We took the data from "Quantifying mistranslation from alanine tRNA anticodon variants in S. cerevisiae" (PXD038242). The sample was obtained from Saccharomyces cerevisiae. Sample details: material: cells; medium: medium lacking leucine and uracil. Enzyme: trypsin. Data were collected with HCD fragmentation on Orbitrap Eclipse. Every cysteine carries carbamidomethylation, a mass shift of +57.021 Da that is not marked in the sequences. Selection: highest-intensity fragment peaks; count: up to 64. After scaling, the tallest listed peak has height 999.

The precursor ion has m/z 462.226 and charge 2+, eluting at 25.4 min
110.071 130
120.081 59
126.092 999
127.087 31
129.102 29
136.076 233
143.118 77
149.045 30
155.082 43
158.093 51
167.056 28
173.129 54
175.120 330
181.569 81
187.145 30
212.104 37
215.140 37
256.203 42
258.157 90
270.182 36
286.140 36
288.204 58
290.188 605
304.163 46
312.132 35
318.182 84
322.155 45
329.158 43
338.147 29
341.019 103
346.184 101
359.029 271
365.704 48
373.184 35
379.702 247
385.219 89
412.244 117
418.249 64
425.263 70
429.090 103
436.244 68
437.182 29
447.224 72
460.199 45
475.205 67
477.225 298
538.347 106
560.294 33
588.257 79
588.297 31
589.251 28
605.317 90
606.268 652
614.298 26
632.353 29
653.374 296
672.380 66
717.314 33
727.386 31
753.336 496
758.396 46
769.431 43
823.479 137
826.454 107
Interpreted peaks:
- 175.120: y1
- 346.184: y3
- 477.225: y4
- 606.268: y5
- 753.336: y6
- 318.182: b2
- 447.224: b3
- 158.093: y1-NH3
- 329.158: y3-NH3
- 460.199: y4-NH3
- 588.257: y5-H2O
- 143.118: a1
- 290.188: a2
- 120.081: immonium F
- 126.092: immonium K(ac)-NH3
Sequence: K(+42.01)FEMGNR
Reliability: very high
Also possible: none
Chemical formula: C39H62N12O12S
Explained intensity: 53%
Protein match: UBP3-associated protein BRE5 (BRE5, P53741)
Residues: 387-393
Taxon: Saccharomyces cerevisiae
Observed mass: 922.437 Da